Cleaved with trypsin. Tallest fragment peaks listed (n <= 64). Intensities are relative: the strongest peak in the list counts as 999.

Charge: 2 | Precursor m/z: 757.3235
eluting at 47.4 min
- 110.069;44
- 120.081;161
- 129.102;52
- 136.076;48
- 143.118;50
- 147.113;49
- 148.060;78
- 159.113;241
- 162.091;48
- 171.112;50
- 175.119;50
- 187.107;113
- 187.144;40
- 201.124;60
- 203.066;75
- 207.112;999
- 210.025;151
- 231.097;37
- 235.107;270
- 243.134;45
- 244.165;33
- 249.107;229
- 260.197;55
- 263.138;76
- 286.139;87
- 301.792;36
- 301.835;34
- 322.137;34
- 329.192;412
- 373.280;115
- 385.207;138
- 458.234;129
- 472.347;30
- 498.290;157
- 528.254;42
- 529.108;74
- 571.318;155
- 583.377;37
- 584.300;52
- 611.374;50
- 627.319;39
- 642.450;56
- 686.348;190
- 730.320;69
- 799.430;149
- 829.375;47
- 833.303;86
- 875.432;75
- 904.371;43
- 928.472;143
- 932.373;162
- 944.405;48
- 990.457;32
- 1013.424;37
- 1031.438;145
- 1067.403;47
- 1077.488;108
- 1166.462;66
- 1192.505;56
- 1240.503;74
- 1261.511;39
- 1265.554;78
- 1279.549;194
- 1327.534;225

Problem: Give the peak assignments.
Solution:
148.06,y(1) +E
249.11,y(2) +T
584.30,y(5) +HVV
875.43,y(8) +SGF
990.46,y(9) +D
1077.49,y(10) +S
1192.51,y(11) +D
1279.55,y(12) +S
235.11,b(2) +SF
322.14,b(3) +S
1067.40,b(10)
1166.46,b(11) +V
1265.55,b(12) +V
231.10,y(2)-H2O
1261.51,y(12)-H2O
207.11,a(2)
110.07,imm. H
120.08,imm. F

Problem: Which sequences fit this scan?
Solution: SFSDSDSGFHVVTE
Assignment confidence: high, 99%

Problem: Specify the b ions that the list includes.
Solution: b2, b3, b10, b11 and b12.

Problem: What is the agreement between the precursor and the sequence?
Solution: The expected m/z is 757.3257, making the error -2.9 ppm.

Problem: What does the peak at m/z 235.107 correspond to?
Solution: The ion b(2) gives the peak at m/z 235.107; it corresponds to the first 2 residues (SF), charge 1+.

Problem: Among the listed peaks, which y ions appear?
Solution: y1, y2, y5, y8, y9, y10, y11 and y12.